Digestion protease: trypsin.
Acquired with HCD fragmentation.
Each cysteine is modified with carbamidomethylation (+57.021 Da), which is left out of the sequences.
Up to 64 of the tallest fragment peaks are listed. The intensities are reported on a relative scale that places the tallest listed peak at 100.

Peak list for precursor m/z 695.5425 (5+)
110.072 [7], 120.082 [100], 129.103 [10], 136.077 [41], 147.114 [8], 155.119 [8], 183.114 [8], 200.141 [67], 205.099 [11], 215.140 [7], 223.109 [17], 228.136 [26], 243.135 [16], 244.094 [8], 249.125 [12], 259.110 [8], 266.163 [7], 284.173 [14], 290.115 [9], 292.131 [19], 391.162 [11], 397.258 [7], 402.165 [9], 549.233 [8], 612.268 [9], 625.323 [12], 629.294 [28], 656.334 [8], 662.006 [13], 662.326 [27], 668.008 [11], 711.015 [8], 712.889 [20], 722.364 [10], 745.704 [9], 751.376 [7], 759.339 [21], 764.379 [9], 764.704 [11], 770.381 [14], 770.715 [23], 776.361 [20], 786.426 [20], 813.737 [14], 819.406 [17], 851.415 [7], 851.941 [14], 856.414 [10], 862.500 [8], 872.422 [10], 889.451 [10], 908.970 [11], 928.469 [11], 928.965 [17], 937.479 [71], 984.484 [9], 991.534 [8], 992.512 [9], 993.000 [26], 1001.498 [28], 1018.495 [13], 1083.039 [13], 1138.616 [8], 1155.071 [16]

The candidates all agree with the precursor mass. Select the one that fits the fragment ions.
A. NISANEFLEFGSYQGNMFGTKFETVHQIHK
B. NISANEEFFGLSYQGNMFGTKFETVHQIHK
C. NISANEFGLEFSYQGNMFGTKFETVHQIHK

NISANEFLEFGSYQGNMFGTKFETVHQIHK (A). The b and y ions that match come to 25 for A, 19 for B and 20 for C.

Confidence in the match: very high, 99%
Explained peaks:
110.07  imm. H
120.08  imm. F
129.10  y1-H2O
136.08  imm. Y
147.11  y1
200.14  a2
205.10  int. FG
215.14  int. LE-CO
228.14  b2
243.14  int. LE
244.09  int. NE
266.16  y2-H2O
284.17  y2
292.13  int. YQ
391.16  int. NEF
397.26  y3
402.17  int. SANE
612.27  b6-NH3
625.32  y16+++
629.29  b6
668.01  y17+++
712.89  y12++
722.36  y18+++
751.38  y19+++
759.34  b7-NH3
770.38  y20+++
770.72  y20+++ 13C
776.36  b7
786.43  y13++
819.41  y21+++
851.94  y14++
862.50  y7
872.42  b8-NH3
889.45  b8
908.97  y15++
928.47  y16-H2O++
928.97  y16-NH3++
937.48  y16++
991.53  y8
992.51  y17-H2O++
993.00  y17-NH3++
1001.50  y17++
1018.50  b9
1083.04  y18++
1138.62  y9
1155.07  y20++